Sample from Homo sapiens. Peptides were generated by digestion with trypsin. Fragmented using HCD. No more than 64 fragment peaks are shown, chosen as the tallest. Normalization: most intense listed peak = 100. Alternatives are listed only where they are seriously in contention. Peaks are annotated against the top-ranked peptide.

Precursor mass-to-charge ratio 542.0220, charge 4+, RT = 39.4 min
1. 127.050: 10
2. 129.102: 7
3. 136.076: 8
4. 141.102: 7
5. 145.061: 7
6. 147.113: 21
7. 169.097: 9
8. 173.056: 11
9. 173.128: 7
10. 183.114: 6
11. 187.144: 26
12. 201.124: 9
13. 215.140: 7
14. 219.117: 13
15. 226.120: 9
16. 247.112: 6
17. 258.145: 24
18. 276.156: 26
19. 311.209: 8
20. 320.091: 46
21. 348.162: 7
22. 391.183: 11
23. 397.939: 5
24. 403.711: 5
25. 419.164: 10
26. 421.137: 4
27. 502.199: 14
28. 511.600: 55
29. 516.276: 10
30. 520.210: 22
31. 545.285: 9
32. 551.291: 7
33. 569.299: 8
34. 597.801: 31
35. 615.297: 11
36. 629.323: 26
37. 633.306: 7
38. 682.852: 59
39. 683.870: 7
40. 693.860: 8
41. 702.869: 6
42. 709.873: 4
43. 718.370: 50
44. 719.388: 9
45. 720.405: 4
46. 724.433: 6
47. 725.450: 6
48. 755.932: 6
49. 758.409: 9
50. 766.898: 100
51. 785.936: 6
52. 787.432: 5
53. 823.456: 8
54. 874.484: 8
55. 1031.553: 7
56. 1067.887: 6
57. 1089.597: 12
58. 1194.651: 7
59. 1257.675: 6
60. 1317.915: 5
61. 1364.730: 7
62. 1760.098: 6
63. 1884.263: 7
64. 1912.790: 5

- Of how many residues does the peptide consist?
  Residue count: 19.

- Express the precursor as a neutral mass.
  A neutral mass of 2164.059 Da follows from (m/z − 1.00728) × 4.

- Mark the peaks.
  147.113 (y1 +K) | 276.156 (y2 +E) | 391.183 (y3 +D) | 597.801 (y9^2+) | 682.852 (y11^2+ +GI) | 718.370 (y12^2+ +A) | 766.898 (y13^2+ +P) | 511.600 (y13^3+) | 173.056 (b2 +GD) | 320.091 (b3 +M[+15.9949]) | 419.164 (b4 +V) | 520.210 (b5 +T) | 129.102 (y1-H2O) | 258.145 (y2-H2O) | 502.199 (b5-H2O) | 145.061 (a2) | 141.102 (internal PA-CO) | 169.097 (internal PA) | 173.128 (internal VT-CO) | 183.114 (internal VT-H2O) | 187.144 (internal TL-CO) | 201.124 (internal VT) | 215.140 (internal TL) | 219.117 (internal M[+15.9949]V-CO) | 226.120 (internal PAG) | 247.112 (internal M[+15.9949]V) | 348.162 (internal M[+15.9949]VT) | 136.076 (imm. Y)

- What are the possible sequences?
  GDM[+15.9949]VTLPAGIYHRFTVDEK
Confidence: 0.99